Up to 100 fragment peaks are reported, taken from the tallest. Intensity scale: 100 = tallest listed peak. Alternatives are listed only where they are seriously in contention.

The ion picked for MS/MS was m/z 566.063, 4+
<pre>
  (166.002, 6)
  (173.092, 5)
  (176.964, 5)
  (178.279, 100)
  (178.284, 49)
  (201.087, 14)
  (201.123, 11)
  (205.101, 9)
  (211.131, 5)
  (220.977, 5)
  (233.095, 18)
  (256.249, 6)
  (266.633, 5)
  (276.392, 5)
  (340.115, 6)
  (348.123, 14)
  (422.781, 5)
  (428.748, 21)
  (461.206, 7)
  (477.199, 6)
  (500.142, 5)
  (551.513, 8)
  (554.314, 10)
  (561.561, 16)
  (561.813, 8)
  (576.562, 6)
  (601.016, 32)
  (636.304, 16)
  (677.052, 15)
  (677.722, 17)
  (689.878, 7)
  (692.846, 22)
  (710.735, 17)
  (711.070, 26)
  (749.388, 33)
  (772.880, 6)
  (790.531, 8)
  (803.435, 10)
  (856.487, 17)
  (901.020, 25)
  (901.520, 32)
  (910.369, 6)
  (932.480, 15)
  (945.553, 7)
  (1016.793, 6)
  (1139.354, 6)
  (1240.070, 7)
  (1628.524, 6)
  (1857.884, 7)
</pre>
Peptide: MTDIPLVLHGASGIPQDQIKK
Probability: 0.90
PTMs: none
Molecular formula: C100H169N27O30S
Explained intensity: 38%
Backbone bonds with an ion: 7 of 20
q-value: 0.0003
Ions assigned: 205.101 is a2, 211.131 is y5^3+, 233.095 is b2, 348.123 is b3, 428.748 is y7^2+, 461.206 is b4, 561.561 is prec-H2O^4+, 561.813 is prec-NH3^4+, 601.016 is y17^3+, 677.052 is y19^3+, 689.878 is y13^2+, 710.735 is y20^3+, 711.070 is y20^3+ 13C, 856.487 is y7, 901.020 is y17^2+, 901.520 is y17^2+ 13C

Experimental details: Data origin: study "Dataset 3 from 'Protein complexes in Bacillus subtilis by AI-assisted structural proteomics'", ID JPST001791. Taxonomy: Bacillus subtilis subsp. subtilis str. 168. Experimental condition: strain: 168; material: cells, soluble proteome; treatment: in-cell crosslinking with DSSO; extract: crosslinked peptides enriched by cation exchange and size exclusion chromatography. The protease here was trypsin. MS used: Orbitrap Fusion Lumos.